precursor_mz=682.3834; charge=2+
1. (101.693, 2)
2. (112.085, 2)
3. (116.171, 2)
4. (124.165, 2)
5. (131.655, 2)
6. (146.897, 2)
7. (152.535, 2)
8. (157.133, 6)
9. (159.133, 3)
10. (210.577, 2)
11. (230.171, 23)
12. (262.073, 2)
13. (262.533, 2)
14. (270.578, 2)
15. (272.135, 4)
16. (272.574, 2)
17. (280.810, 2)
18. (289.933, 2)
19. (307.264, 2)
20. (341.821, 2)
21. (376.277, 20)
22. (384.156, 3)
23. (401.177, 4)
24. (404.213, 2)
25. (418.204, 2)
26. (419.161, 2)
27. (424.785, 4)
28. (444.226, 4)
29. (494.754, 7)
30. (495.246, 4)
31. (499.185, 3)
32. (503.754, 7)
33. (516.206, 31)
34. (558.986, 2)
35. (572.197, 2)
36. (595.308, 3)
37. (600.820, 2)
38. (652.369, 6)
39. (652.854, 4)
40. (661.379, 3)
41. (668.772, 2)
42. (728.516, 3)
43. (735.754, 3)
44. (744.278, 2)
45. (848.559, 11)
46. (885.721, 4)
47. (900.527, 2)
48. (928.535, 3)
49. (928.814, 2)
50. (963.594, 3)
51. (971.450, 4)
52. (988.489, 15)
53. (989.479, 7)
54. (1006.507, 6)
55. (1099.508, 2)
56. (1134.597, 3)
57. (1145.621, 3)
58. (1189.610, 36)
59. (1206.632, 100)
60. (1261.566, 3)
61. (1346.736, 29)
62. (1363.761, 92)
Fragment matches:
* 376.277 = y1
* 848.559 = y3
* 963.594 = y4
* 272.135 = b2
* 401.177 = b3
* 516.206 = b4
* 988.489 = b6
* 494.754 = b6++
* 384.156 = b3-NH3
* 499.185 = b4-NH3
* 971.450 = b6-NH3
* 1363.761 = prec
* 230.171 = tag ion
Rank 1: RDEDK[+229.1629]DK[+229.1629]
ID confidence: highly likely, 85%
Not ruled out: n/a
Modified residues: a TMT 6/10/11-plex tag on K5 and a TMT 6/10/11-plex tag on K7
Elemental formula: C51[13C]8H100N14[15N]2O20
Theoretical neutral mass: 1362.7509 Da
Precursor mass error: +1.0 ppm
Cleavages seen: 4 of 6
Protein: Sodium/potassium-transporting ATPase subunit beta-1 (Atp1b1, P14094)
Neutral mass: 1362.752 Da

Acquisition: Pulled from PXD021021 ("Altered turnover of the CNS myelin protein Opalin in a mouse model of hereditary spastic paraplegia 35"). This sample is of Mus musculus origin. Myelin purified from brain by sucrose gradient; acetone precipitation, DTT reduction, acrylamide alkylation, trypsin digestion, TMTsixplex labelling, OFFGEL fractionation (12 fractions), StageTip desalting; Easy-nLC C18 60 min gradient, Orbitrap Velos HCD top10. Recorded for this sample: material: brain myelin; mixed conditions: wild type and FA2H knockout at 6, 13 and 17 months. Protease used: trypsin. Spectra from LTQ Orbitrap Velos. Multiply charged fragments may be listed at their singly charged m/z, since the data were charge-deconvoluted.